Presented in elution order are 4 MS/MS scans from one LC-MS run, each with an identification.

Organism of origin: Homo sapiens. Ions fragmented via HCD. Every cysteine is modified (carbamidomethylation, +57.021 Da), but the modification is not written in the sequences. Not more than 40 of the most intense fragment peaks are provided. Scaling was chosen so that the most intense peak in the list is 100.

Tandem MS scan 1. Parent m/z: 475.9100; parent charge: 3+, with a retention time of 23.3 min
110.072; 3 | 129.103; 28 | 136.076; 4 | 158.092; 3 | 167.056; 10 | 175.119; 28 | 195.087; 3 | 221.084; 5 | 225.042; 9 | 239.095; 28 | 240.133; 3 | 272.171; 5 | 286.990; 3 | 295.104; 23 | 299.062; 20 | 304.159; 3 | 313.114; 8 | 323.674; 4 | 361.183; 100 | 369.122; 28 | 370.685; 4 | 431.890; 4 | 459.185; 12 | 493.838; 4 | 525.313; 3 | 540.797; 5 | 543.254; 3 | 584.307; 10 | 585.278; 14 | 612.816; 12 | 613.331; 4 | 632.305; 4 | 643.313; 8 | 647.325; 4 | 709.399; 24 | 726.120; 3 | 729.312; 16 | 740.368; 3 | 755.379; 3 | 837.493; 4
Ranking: {"GGSGSGGEKPSGPVPR": 0.90}
Chemical formula: C58H96N20O22; Calculated monoisotopic mass: 1424.7008 Da; Precursor mass error: +5.2 ppm; Cleavages seen: 8 of 15; Precursor neutral mass: 1424.708 Da
What each peak is: y1-NH3 158.092 | y1 175.119 | y2 272.171 | y5 525.313 | y11 2+ 540.797 | y12 2+ 584.307 | y13 2+ 612.816 | y14-H2O 2+ 647.325 | y7 709.399 | y8 837.493

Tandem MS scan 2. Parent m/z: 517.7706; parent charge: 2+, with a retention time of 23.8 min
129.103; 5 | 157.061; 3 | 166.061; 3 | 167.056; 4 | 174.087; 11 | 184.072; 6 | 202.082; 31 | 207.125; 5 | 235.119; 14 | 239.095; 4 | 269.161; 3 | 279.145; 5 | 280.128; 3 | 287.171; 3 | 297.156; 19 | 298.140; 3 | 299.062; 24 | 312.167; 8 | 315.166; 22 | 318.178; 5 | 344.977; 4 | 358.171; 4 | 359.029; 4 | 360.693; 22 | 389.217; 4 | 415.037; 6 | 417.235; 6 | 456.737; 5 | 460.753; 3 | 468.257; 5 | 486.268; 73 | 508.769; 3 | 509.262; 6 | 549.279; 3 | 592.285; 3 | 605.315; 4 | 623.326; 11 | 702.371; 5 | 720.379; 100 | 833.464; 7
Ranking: {"NSLPHPAGGGK": 0.99}
Chemical formula: C44H71N15O14; Calculated monoisotopic mass: 1033.5305 Da; Precursor mass error: -3.7 ppm; Cleavages seen: 7 of 10; Precursor neutral mass: 1033.527 Da
What each peak is: y1-H2O 129.103 | a2 174.087 | b2-H2O 184.072 | b2 202.082 | int PH-CO 207.125 | int PH 235.119 | a3 287.171 | b3-H2O 297.156 | b3-NH3 298.140 | y7 2+ 312.167 | b3 315.166 | y4 318.178 | y8 2+ 360.693 | y5 389.217 | y9 2+ 417.235 | y10 2+ 460.753 | y6 486.268 | prec-H2O 2+ 508.769 | prec-NH3 2+ 509.262 | b5 549.279 | y7 623.326 | y8 720.379 | y9 833.464

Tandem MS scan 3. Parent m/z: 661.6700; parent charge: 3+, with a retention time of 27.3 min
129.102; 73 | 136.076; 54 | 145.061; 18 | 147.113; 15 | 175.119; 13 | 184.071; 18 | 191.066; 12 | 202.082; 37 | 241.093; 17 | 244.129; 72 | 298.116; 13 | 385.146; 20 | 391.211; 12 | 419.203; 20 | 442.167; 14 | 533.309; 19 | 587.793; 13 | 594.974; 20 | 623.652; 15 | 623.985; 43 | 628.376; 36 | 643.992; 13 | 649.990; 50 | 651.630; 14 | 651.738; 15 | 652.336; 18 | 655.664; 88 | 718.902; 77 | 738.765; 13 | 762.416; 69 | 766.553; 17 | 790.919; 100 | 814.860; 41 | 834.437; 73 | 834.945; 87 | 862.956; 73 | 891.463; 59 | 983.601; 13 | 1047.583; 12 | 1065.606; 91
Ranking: {"GGSGGSGSGGEKPSGPVPRSRL": 0.90}
Chemical formula: C80H135N29O30; Calculated monoisotopic mass: 1981.9930 Da; Precursor mass error: -2.4 ppm; Cleavages seen: 8 of 21; Precursor neutral mass: 1981.988 Da
What each peak is: int GS 145.061 | b3-H2O 184.071 | b3 202.082 | b4-H2O 241.093 | b5-H2O 298.116 | b6-H2O 385.146 | b7-H2O 442.167 | y10 2+ 533.309 | y20 3+ 623.652 | prec-H2O 3+ 655.664 | y14 2+ 718.902 | y15 2+ 762.416 | y16 2+ 790.919 | y17 2+ 834.437 | y17 2+ 13C 834.945 | y18 2+ 862.956 | y19 2+ 891.463 | y10 1065.606

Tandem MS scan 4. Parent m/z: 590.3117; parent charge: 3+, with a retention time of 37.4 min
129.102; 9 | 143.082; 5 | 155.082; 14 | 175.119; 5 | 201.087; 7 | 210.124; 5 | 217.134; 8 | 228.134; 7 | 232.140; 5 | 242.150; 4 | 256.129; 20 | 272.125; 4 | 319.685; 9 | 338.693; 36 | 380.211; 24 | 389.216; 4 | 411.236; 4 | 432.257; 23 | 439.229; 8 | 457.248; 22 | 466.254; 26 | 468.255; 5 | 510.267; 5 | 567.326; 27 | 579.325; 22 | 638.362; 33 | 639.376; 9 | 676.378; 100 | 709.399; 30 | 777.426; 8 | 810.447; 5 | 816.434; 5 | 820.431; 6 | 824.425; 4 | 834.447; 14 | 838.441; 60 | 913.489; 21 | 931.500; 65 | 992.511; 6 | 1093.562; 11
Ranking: {"KAGGPGVAAEPGTPFSIGR": 0.99}
Chemical formula: C78H125N23O24; Calculated monoisotopic mass: 1767.9268 Da; Precursor mass error: -7.6 ppm; Cleavages seen: 13 of 18; Precursor neutral mass: 1767.913 Da
What each peak is: int AA 143.082 | int GP 155.082 | y1 175.119 | int AE 201.087 | int GVA 228.134 | y2 232.140 | int VAA 242.150 | int PGT 256.129 | int AAE 272.125 | b8 2+ 319.685 | y6 2+ 338.693 | y7-H2O 2+ 380.211 | y7 2+ 389.216 | b5 411.236 | y4 432.257 | y9-H2O 2+ 457.248 | y9 2+ 466.254 | b6 468.255 | b7 567.326 | y5 579.325 | b8 638.362 | y6 676.378 | b9 709.399 | y7 777.426 | a10 810.447 | y8-H2O 816.434 | b10-H2O 820.431 | y8 834.447 | b10 838.441 | y9-H2O 913.489 | y9 931.500 | b12 992.511 | b13 1093.562